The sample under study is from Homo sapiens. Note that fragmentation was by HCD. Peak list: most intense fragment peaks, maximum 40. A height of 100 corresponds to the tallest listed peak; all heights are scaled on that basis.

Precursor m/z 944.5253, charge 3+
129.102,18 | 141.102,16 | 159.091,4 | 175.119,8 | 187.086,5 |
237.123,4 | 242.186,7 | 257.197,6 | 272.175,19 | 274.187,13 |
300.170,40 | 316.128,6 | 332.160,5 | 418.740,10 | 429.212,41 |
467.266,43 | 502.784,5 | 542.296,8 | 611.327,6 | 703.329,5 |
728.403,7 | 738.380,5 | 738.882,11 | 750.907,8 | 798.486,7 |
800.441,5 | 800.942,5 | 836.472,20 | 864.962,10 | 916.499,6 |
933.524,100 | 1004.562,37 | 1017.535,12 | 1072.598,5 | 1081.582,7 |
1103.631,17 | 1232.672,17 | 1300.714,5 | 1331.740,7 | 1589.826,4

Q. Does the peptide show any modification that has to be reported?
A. No, none.

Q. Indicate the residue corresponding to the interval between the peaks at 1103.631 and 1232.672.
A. The distance between the peaks is 129.041, which fits the residue mass of glutamate (E), 129.043.

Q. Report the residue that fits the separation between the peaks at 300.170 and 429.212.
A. A difference of 129.042 is observed; it matches glutamate (E), residue mass 129.043.

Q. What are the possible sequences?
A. {"LWELKKPFSIEEVEVAPPKAHEVR": "99%"}

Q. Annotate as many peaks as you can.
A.
m/z 159.091: imm W
m/z 175.119: y1+
m/z 242.186: int. LK
m/z 257.197: int. KK
m/z 272.175: a2+
m/z 274.187: y2+
m/z 300.170: b2+
m/z 316.128: int. WE
m/z 332.160: int. PFS
m/z 418.740: y7++
m/z 429.212: b3+
m/z 467.266: y8++
m/z 502.784: y9++
m/z 542.296: b4+
m/z 611.327: y5+
m/z 703.329: int. PFSIEE
m/z 750.907: b12++
m/z 798.486: b6+
m/z 800.441: b13++
m/z 800.942: b13++ 13C
m/z 836.472: y7+
m/z 864.962: b14++
m/z 916.499: y8-NH3+
m/z 933.524: y8+
m/z 1004.562: y9+
m/z 1017.535: y18++
m/z 1081.582: y19++
m/z 1103.631: y10+
m/z 1232.672: y11+
m/z 1331.740: y12+
m/z 1589.826: y14+

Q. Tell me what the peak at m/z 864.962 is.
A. The identity of the m/z 864.962 peak is b14++: the first 14 residues (LWELKKPFSIEEVE), charge 2+.

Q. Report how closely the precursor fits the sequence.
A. Error in ppm: +5.6 (calculated m/z 944.5200).

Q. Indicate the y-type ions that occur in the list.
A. y1, y2, y5, y7, y8, y9, y10, y11, y12, y14, y18 and y19.